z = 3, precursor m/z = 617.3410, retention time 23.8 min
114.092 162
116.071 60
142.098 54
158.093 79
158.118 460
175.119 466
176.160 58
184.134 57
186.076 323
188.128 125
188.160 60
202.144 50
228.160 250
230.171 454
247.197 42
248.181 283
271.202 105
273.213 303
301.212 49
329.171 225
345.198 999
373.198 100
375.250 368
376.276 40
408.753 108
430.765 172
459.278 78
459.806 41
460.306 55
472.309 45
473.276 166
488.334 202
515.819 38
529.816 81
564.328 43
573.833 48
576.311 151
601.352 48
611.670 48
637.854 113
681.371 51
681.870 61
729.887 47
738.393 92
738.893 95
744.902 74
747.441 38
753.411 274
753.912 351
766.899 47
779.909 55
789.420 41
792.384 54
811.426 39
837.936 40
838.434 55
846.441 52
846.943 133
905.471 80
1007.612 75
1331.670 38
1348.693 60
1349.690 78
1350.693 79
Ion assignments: y1-NH3 = 158.093 | y1 = 175.119 | cleaved tag = 230.171 | b1 = 345.198 | b3++ = 408.753 | b4++ = 473.276 | b5++ = 529.816 | b6-H2O++ = 564.328 | y5 = 576.311 | int. NK(+229.16)E = 601.352 | precursor-NH3+++ = 611.670 | b7++ = 637.854 | b8++ = 681.371 | b8++ M+1 = 681.870 | b9++ = 738.393 | b9++ M+1 = 738.893 | y11-NH3++ = 744.902 | y11++ = 753.411 | y11++ M+1 = 753.912 | b10-H2O++ = 779.909 | y7 = 792.384 | y8 = 905.471
Likeliest peptide: (+229.16)-N(+0.98)NK(+229.16)ELSESNTVR (99%)
Mods: a TMT 6/10/11-plex tag on the N-terminus, deamidation on N1 and a TMT 6/10/11-plex tag on K3 | Elemental formula: C71[13C]8H134N20[15N]2O28 | Calculated monoisotopic mass: 1848.9947 Da | Protein's organism: Mus musculus | Measured neutral mass: 1849.001 Da | Order taken from the database: N2-K3, S6-E7, T10-V11

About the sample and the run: Species sampled: Mus musculus. Sample conditions: strain: C57BL/6 background; material: tibialis anterior muscle; health: mixed: healthy and Duchenne muscular dystrophy models; time: 16 weeks of age; multiplexed genotypes: wild type, mdx, mdx52 (3 mice each); fraction: IEF fraction 54. Proteolysis was carried out with trypsin. Spectra were recorded on Q Exactive using HCD fragmentation.